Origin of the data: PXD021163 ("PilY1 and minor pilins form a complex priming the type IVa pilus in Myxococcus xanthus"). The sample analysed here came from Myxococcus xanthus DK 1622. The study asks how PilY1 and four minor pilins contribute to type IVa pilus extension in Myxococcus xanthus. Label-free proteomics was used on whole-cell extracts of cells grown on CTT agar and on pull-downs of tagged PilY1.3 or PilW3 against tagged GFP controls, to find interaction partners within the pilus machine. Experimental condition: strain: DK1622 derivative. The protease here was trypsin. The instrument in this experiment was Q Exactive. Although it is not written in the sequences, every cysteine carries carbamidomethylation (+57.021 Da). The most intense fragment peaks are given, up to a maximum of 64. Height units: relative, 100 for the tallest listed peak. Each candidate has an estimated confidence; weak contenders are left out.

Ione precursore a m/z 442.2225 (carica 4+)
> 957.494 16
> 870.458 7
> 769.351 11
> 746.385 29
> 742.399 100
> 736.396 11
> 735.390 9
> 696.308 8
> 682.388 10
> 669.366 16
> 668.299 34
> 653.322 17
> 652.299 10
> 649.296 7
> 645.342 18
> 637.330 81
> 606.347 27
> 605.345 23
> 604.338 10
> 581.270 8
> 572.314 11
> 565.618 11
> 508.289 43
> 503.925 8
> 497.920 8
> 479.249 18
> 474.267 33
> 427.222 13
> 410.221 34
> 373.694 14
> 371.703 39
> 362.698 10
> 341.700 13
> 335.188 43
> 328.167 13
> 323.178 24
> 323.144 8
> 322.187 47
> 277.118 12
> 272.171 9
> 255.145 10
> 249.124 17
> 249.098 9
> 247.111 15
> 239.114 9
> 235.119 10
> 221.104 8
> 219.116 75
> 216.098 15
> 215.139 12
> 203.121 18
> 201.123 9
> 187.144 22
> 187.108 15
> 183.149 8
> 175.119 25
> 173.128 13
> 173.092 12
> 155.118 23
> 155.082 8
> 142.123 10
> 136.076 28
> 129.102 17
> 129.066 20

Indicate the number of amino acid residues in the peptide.
Residue count: 17.

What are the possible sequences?
1. AGQHTGGSLSQPHGLYR, 0.99

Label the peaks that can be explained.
{"y1": 175.12, "y4": 508.29, "y5": 645.34, "y5^2": 323.18, "y6": 742.40, "y6^2": 371.70, "y7": 870.46, "y8": 957.49, "y8^2": 479.25, "y14^3": 503.93, "y16^3": 565.62, "b2": 129.07, "b8": 696.31, "y7-NH3^2": 427.22, "y14-H2O^2": 746.39, "b3-H2O": 239.11, "internal-TGG": 216.10, "internal-GQH": 323.14, "immonium Y": 136.08}